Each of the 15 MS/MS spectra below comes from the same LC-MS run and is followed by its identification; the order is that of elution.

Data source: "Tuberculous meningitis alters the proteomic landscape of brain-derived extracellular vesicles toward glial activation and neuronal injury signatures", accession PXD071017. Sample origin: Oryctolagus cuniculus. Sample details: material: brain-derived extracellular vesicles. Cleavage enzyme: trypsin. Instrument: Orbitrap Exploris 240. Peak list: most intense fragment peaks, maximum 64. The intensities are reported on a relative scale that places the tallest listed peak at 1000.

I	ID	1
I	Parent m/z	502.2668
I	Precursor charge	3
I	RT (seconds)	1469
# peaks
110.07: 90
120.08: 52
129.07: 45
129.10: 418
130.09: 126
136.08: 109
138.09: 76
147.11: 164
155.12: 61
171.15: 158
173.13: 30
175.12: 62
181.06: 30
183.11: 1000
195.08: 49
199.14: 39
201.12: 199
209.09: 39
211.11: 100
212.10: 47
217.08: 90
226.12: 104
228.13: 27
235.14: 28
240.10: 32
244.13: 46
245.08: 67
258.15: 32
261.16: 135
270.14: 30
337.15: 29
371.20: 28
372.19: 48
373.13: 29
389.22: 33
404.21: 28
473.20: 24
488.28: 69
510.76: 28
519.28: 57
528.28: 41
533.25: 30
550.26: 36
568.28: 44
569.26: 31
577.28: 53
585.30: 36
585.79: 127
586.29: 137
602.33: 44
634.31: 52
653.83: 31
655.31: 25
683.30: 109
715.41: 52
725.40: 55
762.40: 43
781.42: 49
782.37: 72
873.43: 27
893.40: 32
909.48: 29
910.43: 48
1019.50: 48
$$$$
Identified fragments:
ion	m/z
y1-H2O	129.10
y1-NH3	130.09
y1	147.11
a2	171.15
b2	199.14
y2-H2O	258.15
y4	404.21
y5	533.25
y6	634.31
y12^2	653.83
y7	762.40
y8-NH3	873.43
y9	1019.50
Peptide candidates: {"VVSSIEQKTEGAEK": "99%"}
Chemical formula: C63H109N17O25
Error: +0.3 ppm
Residues the ladder does not order: S3-I5, E6-Q7, G11-E13

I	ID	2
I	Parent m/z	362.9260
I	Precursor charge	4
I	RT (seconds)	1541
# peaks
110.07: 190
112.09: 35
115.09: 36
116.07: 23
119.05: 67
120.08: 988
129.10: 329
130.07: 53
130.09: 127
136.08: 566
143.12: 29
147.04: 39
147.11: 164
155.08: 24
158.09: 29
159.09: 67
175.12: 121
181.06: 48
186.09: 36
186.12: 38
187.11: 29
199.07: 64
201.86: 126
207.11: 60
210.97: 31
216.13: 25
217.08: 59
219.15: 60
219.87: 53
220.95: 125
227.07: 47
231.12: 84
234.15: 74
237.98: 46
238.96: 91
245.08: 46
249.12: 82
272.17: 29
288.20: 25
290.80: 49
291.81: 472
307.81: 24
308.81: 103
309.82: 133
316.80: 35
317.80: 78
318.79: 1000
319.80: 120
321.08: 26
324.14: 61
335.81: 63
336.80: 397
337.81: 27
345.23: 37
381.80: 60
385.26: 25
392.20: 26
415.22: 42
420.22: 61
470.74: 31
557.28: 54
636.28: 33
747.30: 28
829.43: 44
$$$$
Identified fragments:
ion	m/z
immonium H	110.07
immonium F	120.08
y1-H2O	129.10
y1-NH3	130.09
y1	147.11
immonium W	159.09
y2-H2O	216.13
a2	219.15
y2	234.15
y7^2	415.22
y3	420.22
y8-H2O^2	470.74
y4	557.28
y7	829.43
Peptide candidates: {"VFEDESGKHWSK": "90%"}
Chemical formula: C65H93N17O21
Error: +1.2 ppm
Residues the ladder does not order: V1-E5, S6-K8

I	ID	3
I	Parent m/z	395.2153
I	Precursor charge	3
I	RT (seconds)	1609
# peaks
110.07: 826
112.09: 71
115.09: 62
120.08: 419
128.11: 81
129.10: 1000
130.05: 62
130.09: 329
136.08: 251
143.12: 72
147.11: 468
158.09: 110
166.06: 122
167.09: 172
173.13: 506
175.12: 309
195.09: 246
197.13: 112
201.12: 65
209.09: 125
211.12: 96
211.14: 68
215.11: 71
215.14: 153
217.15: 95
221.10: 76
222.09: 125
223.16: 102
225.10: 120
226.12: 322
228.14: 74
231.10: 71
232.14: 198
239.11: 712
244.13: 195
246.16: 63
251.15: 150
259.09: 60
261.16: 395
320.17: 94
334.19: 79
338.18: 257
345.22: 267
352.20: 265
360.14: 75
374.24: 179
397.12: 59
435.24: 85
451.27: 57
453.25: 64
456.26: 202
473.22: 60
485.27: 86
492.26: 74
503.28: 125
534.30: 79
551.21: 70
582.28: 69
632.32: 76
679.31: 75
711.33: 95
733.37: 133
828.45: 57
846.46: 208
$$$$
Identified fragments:
ion	m/z
immonium H	110.07
y1-H2O	129.10
y1-NH3	130.09
y1	147.11
a2	173.13
b2	201.12
y2-NH3	244.13
y2	261.16
b3-H2O	320.17
THL-H2O internal	334.19
b3	338.18
THL internal	352.20
TEE internal	360.14
y3	374.24
b4	451.27
THLT internal	453.25
y4-H2O	485.27
y8^2	492.26
y4	503.28
b5-H2O	534.30
y5	632.32
y6	733.37
y7-H2O	828.45
y7	846.46
Peptide candidates: {"VTHLTEELNK": "99%"}
Chemical formula: C51H86N14O18
Error: -0.3 ppm
Residues the ladder does not order: V1-T2

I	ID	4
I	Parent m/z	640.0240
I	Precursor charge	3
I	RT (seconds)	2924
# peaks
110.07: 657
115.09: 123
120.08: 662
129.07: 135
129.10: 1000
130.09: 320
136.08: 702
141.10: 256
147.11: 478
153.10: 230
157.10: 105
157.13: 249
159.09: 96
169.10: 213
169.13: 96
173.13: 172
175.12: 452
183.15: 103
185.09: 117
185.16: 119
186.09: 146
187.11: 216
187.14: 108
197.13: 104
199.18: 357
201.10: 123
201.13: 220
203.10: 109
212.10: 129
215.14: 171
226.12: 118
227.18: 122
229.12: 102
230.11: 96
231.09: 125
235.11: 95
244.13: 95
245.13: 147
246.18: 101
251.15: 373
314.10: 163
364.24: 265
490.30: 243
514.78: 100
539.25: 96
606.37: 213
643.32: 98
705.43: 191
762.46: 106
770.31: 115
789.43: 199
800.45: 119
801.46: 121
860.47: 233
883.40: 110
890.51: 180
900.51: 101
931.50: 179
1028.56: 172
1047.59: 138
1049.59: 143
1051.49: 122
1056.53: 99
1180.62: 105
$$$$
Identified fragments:
ion	m/z
immonium H	110.07
immonium F	120.08
y1-H2O	129.10
y1-NH3	130.09
y1	147.11
y3^2	197.13
y2	246.18
b2	251.15
b3	364.24
y4	490.30
y10^2	514.78
b5	606.37
b6	705.43
b7	762.46
y7	789.43
y8	860.47
b8	890.51
y9	931.50
y10	1028.56
Peptide candidates: {"LHIIEVGQPAAGNQPFVK": "99%"}
Chemical formula: C88H140N24O24
Error: +1.5 ppm
Residues the ladder does not order: L1-H2, I4-E5, G12-Q14

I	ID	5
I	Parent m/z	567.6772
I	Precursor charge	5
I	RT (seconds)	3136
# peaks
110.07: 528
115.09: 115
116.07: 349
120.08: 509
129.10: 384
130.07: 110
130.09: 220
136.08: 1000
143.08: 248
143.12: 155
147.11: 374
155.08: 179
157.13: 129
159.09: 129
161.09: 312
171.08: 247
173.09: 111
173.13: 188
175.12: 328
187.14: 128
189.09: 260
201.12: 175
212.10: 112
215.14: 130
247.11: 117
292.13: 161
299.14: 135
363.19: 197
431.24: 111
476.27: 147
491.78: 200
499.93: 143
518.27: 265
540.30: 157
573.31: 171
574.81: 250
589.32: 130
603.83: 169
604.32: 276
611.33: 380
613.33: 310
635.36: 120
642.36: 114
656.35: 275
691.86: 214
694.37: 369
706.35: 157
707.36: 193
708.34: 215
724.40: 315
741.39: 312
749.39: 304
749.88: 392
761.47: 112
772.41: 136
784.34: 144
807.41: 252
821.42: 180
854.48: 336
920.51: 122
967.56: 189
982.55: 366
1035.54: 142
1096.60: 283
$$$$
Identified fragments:
ion	m/z
immonium H	110.07
immonium Y	136.08
immonium W	159.09
y1	175.12
GPG internal	212.10
y7^2	431.24
y9^2	518.27
y4	540.30
y10^2	574.81
y5	611.33
y11^2	656.35
y12^2	691.86
y6	724.40
b6	784.34
y9	1035.54
Peptide candidates: {"NWRDPDQTDGPGLAYLSSHIAHVER": "90%"}
Chemical formula: C123H184N38O40
Error: -1.3 ppm
Residues the ladder does not order: N1-D6, Q7-L13, H22-E24

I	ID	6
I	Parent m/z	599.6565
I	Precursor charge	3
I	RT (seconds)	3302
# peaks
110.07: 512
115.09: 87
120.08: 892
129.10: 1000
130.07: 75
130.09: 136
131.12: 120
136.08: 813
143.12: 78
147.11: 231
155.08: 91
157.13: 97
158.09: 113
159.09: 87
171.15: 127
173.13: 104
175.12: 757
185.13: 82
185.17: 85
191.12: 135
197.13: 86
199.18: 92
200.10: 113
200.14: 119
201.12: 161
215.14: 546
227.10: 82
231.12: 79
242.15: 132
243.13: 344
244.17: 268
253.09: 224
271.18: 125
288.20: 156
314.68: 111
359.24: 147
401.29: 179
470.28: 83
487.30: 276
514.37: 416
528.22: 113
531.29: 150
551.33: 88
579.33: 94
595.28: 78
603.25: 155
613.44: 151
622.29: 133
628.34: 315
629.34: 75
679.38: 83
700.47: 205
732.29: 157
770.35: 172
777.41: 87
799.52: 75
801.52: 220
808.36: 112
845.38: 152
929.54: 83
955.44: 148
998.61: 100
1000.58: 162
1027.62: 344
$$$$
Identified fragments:
ion	m/z
immonium H	110.07
immonium F	120.08
y1-NH3	158.09
y1	175.12
a2	215.14
PE internal	227.10
b2	243.13
HD internal	253.09
y2-NH3	271.18
y2	288.20
y3	401.29
y4	514.37
FQHD internal	528.22
y5	613.44
y6	700.47
b6	770.35
y7	801.52
y9	1027.62
Peptide candidates: {"LEFQHDPETSVLILR": "99%"}
Chemical formula: C81H129N21O25
Error: +0.5 ppm
Residues the ladder does not order: L1-E2, F3-D6, P7-E8

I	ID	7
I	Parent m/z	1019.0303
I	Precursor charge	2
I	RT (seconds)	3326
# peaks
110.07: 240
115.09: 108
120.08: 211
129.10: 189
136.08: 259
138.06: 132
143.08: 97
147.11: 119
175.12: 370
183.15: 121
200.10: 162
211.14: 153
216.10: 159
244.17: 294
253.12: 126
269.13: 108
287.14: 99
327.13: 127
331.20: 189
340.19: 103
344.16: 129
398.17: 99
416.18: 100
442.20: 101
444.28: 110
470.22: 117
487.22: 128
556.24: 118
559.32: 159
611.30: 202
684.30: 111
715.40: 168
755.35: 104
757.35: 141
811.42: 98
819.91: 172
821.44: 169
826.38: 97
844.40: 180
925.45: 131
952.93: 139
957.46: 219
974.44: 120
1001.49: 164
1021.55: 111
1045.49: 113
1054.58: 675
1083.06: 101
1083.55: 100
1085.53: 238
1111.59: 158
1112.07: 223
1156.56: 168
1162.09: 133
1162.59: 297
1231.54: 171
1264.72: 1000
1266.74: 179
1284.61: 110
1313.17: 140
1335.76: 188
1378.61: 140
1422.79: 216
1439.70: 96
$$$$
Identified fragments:
ion	m/z
a2	115.09
y1-H2O	129.10
b2	143.08
y1	147.11
SGA internal	216.10
y2	244.17
AQS-H2O internal	269.13
AQS internal	287.14
y3	331.20
PLE internal	340.19
SGAQ internal	344.16
b5-H2O	398.17
b5	416.18
y4	444.28
b6	487.22
y5	559.32
PLEGVD internal	611.30
b8-H2O	684.30
y7	715.40
y10	1054.58
y12	1264.72
y13	1335.76
y14	1422.79
Peptide candidates: {"AAESGAQSAPLPLEGVDISPK": "99%"}
Chemical formula: C88H145N23O32
Error: +1.7 ppm
Residues the ladder does not order: E3-G5, P10-L11, P12-E14, G15-V16

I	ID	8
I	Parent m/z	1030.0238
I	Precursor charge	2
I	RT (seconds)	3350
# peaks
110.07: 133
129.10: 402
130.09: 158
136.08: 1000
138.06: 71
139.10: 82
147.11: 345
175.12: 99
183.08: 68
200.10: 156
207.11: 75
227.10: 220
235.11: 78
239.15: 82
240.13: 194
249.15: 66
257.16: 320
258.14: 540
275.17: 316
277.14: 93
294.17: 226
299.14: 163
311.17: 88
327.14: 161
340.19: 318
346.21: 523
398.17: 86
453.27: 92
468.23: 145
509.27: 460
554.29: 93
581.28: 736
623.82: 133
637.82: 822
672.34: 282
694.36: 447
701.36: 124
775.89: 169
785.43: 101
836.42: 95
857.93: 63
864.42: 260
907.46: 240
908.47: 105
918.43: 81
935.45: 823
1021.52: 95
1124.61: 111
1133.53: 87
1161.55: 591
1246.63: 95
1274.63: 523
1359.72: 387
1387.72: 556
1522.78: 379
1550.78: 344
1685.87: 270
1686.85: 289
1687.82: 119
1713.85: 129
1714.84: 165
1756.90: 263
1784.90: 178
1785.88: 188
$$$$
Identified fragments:
ion	m/z
immonium H	110.07
y1-H2O	129.10
y1-NH3	130.09
immonium Y	136.08
y1	147.11
AQ internal	200.10
YA-CO internal	207.11
PE internal	227.10
YA internal	235.11
y2-H2O	257.16
y2-NH3	258.14
y2	275.17
b2-NH3	277.14
b2	294.17
YY-CO internal	299.14
YY internal	327.14
PEL internal	340.19
y3	346.21
YYA internal	398.17
PELL internal	453.27
y4	509.27
b4	554.29
b9^2	581.28
b10^2	637.82
y5	672.34
b11^2	694.36
b5	701.36
b12^2	775.89
y6	785.43
a6	836.42
b6	864.42
a7	907.46
b7-NH3	918.43
b7	935.45
precursor-NH3^2	1021.52
y9	1124.61
b9	1161.55
a10	1246.63
b10	1274.63
a11	1359.72
b11	1387.72
a12	1522.78
b12	1550.78
b13	1713.85
b13 isotope	1714.84
a14	1756.90
b14	1784.90
Peptide candidates: {"RHPYFYAPELLYYAQK": "99%"}
Chemical formula: C101H139N23O24
Error: -1.6 ppm
Residues the ladder does not order: R1-H2, P3-Y4, P8-E9

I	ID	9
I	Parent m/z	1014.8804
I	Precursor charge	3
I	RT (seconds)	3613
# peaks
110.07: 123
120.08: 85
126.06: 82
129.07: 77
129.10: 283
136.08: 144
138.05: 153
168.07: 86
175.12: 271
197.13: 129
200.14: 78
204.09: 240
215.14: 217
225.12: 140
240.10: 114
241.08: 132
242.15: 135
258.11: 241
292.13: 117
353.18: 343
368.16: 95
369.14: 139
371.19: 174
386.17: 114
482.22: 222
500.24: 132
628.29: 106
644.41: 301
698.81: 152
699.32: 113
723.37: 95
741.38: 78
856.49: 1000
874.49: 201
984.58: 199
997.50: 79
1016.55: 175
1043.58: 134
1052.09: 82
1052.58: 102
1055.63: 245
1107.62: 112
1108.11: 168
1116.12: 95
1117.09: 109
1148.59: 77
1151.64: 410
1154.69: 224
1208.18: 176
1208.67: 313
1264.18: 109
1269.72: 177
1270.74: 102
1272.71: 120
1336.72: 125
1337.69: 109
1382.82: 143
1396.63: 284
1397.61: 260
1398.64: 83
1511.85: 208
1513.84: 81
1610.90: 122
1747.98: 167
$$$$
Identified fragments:
ion	m/z
immonium H	110.07
y1	175.12
AK internal	200.14
a2	215.14
b2-H2O	225.12
QE-H2O internal	240.10
LQ internal	242.15
QE internal	258.11
b3-H2O	353.18
QEQ-H2O internal	368.16
b3	371.19
QEQ internal	386.17
b4-H2O	482.22
b4	500.24
b5	628.29
y6	644.41
b6-H2O	723.37
b6	741.38
y8	856.49
y16^2	874.49
y9	984.58
y19-NH3^2	1043.58
y19^2	1052.09
y10	1055.63
y20-NH3^2	1107.62
y20^2	1116.12
y21^2	1151.64
y11	1154.69
y22^2	1208.18
y22^2 isotope	1208.67
y12	1269.72
y24^2	1336.72
y13	1382.82
y14	1511.85
y15	1610.90
y16	1747.98
Peptide candidates: {"ELQEQLAQQQVHVELDVAKPDLTAALR": "98%"}
Chemical formula: C132H220N38O44
Error: +1.6 ppm
Residues the ladder does not order: E1-Q3, Q9-V11, P20-D21, L22-L26

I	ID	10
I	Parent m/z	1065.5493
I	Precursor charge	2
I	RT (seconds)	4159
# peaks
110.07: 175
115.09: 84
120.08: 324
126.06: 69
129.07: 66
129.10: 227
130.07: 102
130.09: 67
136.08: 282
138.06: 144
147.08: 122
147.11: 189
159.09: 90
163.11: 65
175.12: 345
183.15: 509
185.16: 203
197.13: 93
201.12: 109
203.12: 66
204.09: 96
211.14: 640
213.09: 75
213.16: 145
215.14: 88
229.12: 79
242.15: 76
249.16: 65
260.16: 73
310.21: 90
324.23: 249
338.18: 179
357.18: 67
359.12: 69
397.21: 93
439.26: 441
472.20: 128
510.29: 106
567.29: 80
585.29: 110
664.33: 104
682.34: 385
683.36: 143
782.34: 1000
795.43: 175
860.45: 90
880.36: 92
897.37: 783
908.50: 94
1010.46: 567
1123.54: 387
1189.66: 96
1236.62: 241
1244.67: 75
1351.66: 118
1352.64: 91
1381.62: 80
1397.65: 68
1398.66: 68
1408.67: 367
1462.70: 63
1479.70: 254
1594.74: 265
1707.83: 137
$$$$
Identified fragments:
ion	m/z
AG internal	129.07
immonium Y	136.08
y1	175.12
PL-CO internal	183.15
a2	185.16
VP internal	197.13
LD-CO internal	201.12
PL internal	211.14
b2	213.16
LD internal	229.12
b3	310.21
PLL internal	324.23
y2	338.18
LDAG internal	357.18
DAGD internal	359.12
PLLD internal	439.26
PLLDA internal	510.29
y7	782.34
y8	897.37
y9	1010.46
y10	1123.54
y11	1236.62
y12	1351.66
y13	1408.67
y14-NH3	1462.70
y14	1479.70
y15	1594.74
y16	1707.83
Peptide candidates: {"LVPLLDAGDIIIDGGNSEYR": "90%"}
Chemical formula: C94H152N24O32
Error: -7.7 ppm
Residues the ladder does not order: L1-V2, G14-E18

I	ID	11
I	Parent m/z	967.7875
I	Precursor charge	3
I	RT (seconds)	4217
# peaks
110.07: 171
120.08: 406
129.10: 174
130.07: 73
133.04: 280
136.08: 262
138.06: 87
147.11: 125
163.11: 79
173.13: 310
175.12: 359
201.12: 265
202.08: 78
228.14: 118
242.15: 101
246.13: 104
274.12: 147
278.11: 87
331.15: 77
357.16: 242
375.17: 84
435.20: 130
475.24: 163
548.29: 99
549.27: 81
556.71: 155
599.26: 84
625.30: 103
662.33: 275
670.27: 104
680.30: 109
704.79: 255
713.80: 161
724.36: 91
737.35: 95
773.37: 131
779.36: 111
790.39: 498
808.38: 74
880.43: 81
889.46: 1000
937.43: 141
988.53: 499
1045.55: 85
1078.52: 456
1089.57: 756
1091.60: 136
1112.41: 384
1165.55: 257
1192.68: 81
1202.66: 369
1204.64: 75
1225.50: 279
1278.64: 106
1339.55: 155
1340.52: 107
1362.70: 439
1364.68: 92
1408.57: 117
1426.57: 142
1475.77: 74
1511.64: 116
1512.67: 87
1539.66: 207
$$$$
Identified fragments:
ion	m/z
immonium F	120.08
immonium C(cam)	133.04
SL-CO internal	173.13
y1	175.12
SL internal	201.12
NS internal	202.08
IN internal	228.14
LC[Carbamidomethyl]-CO internal	246.13
LC[Carbamidomethyl] internal	274.12
C[Carbamidomethyl]LT-H2O internal	357.16
C[Carbamidomethyl]LT internal	375.17
y3	435.20
y4	548.29
b9^2	556.71
y5	662.33
b11^2	670.27
b12-H2O^2	704.79
b12^2	713.80
y6-NH3	773.37
y6	790.39
y7	889.46
y8	988.53
y9	1089.57
b9	1112.41
y10	1202.66
b10	1225.50
b11	1339.55
y11	1362.70
b12-H2O	1408.57
b12	1426.57
y12	1475.77
b13	1539.66
Peptide candidates: {"MGFC[Carbamidomethyl]TDREDINSLC[Carbamidomethyl]LTVVQNLMER": "99%"}
Chemical formula: C119H197N35O41S4
Error: +4.1 ppm
Residues the ladder does not order: M1-D9, M22-E23

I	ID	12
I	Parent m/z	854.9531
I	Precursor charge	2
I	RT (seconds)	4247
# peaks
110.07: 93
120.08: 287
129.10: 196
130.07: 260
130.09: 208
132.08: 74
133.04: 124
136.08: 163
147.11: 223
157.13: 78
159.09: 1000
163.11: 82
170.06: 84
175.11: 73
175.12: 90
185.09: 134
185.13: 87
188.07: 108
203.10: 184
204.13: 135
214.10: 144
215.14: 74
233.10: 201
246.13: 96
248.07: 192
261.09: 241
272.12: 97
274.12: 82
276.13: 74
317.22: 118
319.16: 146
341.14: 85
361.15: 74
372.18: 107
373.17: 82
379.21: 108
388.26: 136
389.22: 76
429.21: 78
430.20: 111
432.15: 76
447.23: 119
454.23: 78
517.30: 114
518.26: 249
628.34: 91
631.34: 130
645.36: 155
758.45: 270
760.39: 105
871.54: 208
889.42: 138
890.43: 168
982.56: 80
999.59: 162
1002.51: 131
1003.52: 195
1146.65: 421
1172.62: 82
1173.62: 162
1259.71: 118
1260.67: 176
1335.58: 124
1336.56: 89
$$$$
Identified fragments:
ion	m/z
immonium F	120.08
y1-H2O	129.10
y1-NH3	130.09
immonium C(cam)	133.04
y1	147.11
a2	175.11
b2-H2O	185.09
b2	203.10
b3-H2O	272.12
y3	317.22
y4	388.26
IFQ internal	389.22
b4-H2O	432.15
y5	517.30
y6-NH3	628.34
y6	645.36
y7	758.45
y8	871.54
y9-NH3	982.56
y9	999.59
y10	1146.65
Peptide candidates: {"TTSC[Carbamidomethyl]IFQLLQEAGIK": "99%"}
Chemical formula: C75H125N19O24S
Error: +3.0 ppm
Residues the ladder does not order: S3-I5, G13-I14
Looks chimeric with: MEWSGLLEELAQDGK (2+), giving y2 204.13, b2 261.09, y3 319.16, y5 518.26, y6 631.34, y7 760.39, y9 1002.51, y11 1172.62

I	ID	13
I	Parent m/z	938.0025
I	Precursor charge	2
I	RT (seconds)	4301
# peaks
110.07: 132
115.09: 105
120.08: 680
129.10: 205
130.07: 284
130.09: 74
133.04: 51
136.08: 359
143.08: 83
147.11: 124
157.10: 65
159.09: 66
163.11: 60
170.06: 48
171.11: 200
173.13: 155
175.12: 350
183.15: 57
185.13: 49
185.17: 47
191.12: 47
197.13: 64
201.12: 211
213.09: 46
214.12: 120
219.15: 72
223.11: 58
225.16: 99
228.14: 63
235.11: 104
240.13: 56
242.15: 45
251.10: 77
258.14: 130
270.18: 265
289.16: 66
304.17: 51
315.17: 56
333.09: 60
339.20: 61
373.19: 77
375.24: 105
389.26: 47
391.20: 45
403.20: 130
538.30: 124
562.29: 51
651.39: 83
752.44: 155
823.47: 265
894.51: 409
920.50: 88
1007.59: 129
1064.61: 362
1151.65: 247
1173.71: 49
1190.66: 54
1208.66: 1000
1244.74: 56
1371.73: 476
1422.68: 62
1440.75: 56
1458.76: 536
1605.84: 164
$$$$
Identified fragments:
ion	m/z
AA-CO internal	115.09
immonium F	120.08
GV-CO internal	129.10
immonium Y	136.08
AA internal	143.08
GV internal	157.10
b2	171.11
SL-CO internal	173.13
y1	175.12
LA internal	185.13
SL internal	201.12
SY-CO internal	223.11
FS internal	235.11
SGL-H2O internal	240.13
GLA internal	242.15
SY internal	251.10
SGL internal	258.14
b3	270.18
GVF internal	304.17
GSGL internal	315.17
y3	375.24
GVFS internal	391.20
y4	538.30
y5	651.39
y6	752.44
y7	823.47
y8	894.51
y9	1007.59
y10	1064.61
y11	1151.65
y12-H2O	1190.66
y12	1208.66
y13	1371.73
y14-H2O	1440.75
y14	1458.76
y15	1605.84
Peptide candidates: {"IGVFSYGSGLAATLYSLR": "99%"}
Chemical formula: C87H135N21O25
Error: -1.8 ppm
Residues the ladder does not order: I1-G2, S16-L17

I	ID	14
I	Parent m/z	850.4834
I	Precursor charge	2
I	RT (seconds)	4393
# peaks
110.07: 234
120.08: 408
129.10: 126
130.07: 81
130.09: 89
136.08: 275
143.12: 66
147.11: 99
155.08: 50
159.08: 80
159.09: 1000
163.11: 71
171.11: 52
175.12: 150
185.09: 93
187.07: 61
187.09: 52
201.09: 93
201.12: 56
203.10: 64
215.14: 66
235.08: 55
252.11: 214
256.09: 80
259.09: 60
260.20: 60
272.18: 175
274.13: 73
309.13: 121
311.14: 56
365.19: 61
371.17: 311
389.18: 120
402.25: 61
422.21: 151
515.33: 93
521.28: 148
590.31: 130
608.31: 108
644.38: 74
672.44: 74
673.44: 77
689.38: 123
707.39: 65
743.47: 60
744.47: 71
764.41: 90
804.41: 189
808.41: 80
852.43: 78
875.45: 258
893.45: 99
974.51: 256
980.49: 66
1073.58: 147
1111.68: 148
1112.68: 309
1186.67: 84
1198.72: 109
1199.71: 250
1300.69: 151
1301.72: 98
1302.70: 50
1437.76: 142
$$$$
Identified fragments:
ion	m/z
y1-H2O	129.10
y1-NH3	130.09
y1	147.11
immonium W	159.09
b2-H2O	185.09
b2	203.10
y2	260.20
b3-H2O	371.17
b3	389.18
y6	672.44
y7	743.47
y11	1111.68
y12	1198.72
Peptide candidates: {"TTWISPGTLAGLLELK": "99%"}
Chemical formula: C79H130N18O23
Error: -2.0 ppm
Residues the ladder does not order: P6-L9, G11-E14

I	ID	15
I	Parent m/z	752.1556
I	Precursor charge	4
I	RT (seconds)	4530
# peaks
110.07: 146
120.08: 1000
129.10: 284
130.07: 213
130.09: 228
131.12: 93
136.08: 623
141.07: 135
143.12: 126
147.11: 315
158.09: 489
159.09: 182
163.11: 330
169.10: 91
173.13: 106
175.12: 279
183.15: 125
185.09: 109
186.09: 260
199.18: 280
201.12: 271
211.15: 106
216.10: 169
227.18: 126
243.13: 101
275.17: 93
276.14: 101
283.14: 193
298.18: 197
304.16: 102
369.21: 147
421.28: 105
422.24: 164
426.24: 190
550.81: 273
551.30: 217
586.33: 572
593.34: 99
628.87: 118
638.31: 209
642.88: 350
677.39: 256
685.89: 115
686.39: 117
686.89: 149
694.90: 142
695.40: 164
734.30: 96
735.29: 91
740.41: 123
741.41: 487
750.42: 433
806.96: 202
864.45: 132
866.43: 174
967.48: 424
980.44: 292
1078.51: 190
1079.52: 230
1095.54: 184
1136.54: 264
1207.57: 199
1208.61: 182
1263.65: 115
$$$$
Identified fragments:
ion	m/z
immonium H	110.07
immonium F	120.08
y1-H2O	129.10
y1-NH3	130.09
y1	147.11
a2	158.09
b2	186.09
y2	275.17
b3	283.14
PPLL internal	421.28
y3	422.24
y5	638.31
b7	677.39
y7	866.43
y8	967.48
y9-NH3	1078.51
y9-NH3 isotope	1079.52
y9	1095.54
y10	1208.61
Peptide candidates: {"NAPPLLAASLAHEALSQLLQTDLSEFQK": "90%"}
Chemical formula: C134H217N35O43
Error: +2.1 ppm
Residues the ladder does not order: N1-A2, P4-A7, A8-L18, D22-L23, S24-E25